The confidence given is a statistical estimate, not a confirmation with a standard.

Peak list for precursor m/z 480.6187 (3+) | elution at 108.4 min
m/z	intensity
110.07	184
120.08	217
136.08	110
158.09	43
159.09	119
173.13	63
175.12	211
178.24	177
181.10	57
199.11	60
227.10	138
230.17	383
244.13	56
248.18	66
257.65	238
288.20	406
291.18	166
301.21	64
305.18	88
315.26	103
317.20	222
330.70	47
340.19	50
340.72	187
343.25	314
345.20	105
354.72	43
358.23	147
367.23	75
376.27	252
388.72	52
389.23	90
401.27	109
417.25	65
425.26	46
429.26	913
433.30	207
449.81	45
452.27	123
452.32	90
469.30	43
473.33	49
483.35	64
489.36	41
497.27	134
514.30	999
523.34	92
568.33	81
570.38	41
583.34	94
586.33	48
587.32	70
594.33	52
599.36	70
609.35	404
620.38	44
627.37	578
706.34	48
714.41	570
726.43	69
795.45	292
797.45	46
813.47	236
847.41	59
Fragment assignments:
175.12  y1
288.20  y2
417.25  y3
514.30  y4
257.65  y4²⁺
714.41  y6
301.21  b1
358.23  b2
429.26  b3
627.37  b5
726.43  b6
158.09  y1-NH3
497.27  y4-NH3
609.35  b5-H2O
795.45  b7-H2O
401.27  a3
599.36  a5
181.10  int PT-H2O
199.11  int PT
227.10  int PE
340.19  int LPE
230.17  intact tag
Match: [TMT6plex]-AGAPTVSLPELR (0.99)
Calculated mass: 1438.8347 Da
Mass error: -0.3 ppm
Bonds covered: 9 of 11
Species: Felis catus
Neutral mass: 1438.834 Da
Order not fixed by the main ion series: P4-T5, S7-L8

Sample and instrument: The analysed material came from Felis catus. Recorded for this sample: material: kidney cortex. The digesting enzyme was trypsin. Instrument | Orbitrap Fusion Lumos.